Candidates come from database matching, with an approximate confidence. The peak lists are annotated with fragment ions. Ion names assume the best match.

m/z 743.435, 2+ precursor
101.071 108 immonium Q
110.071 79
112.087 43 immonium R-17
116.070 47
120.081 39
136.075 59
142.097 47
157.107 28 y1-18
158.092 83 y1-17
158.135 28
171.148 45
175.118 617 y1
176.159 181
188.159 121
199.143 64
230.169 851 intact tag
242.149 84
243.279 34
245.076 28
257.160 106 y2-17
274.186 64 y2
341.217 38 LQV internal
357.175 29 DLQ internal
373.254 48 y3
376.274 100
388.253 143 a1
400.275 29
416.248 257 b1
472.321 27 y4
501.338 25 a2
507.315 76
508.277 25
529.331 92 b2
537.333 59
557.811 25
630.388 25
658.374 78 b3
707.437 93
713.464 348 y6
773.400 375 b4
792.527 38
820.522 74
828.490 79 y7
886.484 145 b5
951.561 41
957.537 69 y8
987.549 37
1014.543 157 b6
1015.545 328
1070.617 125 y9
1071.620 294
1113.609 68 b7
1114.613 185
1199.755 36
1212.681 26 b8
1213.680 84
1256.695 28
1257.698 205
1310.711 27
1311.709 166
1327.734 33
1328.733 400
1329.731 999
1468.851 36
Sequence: [TMT6plex]-WLEDLQVVVR
Reliability: confident
Could also be: none
Share of listed intensity explained: 48%; Bonds covered: 9 of 9; From protein: FERM, RhoGEF and pleckstrin domain-containing protein 2 (NEMVEDRAFT_v1g216385, A7SRN5); Measured neutral mass: 1484.855 Da; Stretches of unproven order: none

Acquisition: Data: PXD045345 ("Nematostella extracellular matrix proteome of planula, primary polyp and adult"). The sample under study is from Nematostella vectensis. Experimental condition: material: decellularized mesoglea (extracellular matrix). The proteins underwent trypsin digestion. The instrument used was Q Exactive.